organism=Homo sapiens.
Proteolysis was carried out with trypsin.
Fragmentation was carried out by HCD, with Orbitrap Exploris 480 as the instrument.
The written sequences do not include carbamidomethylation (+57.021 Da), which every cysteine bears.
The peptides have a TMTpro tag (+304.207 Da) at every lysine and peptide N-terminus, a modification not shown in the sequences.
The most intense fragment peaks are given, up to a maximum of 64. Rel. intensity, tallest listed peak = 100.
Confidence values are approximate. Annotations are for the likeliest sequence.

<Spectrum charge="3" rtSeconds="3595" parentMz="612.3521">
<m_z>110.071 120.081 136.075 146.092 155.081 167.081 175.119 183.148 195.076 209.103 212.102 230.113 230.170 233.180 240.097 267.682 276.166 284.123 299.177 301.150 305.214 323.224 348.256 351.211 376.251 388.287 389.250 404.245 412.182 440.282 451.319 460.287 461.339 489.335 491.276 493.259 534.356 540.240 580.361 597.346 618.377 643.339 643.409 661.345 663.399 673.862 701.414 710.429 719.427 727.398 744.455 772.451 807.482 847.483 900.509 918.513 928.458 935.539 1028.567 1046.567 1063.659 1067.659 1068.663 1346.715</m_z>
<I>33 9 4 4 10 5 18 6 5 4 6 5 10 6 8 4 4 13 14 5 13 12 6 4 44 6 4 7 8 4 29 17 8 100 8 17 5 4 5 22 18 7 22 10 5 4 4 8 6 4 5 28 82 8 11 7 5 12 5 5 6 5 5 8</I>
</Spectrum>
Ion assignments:
175.119  y1 +R
276.166  y2 +T
389.250  y3 +L
460.287  y4 +A
597.346  y5 +H
299.177  y5++
710.429  y6 +L
807.482  y7 +P
404.245  y7++
935.539  y8 +Q
1346.715  y12
673.862  y12++
376.251  b1 +A
489.335  b2 +L
643.409  b4 +PG
772.451  b5 +E
900.509  b6 +Q
1028.567  b7 +Q
918.513  y8-NH3
1046.567  y9-NH3
348.256  a1
461.339  a2
744.455  a5
155.081  PG internal
209.103  HA internal
284.123  PGE internal
412.182  PGEQ internal
540.240  PGEQQ internal
110.071  imm(H)
305.214  intact tag
Ranking:
- ALPGEQQPLHALTR	confident
Modified residues: only the fixed ones | Formula: C75[13C]7H136N22[15N]2O23 | Error: -2.2 ppm | Bonds covered: 12 of 13 | Source protein: Insulin-like growth factor-binding protein 1 (IGFBP1, P08833) | Position in protein: 86-99 | Organism: Homo sapiens | Observed mass: 1834.034 Da | Order not shown by the fragments: P3-G4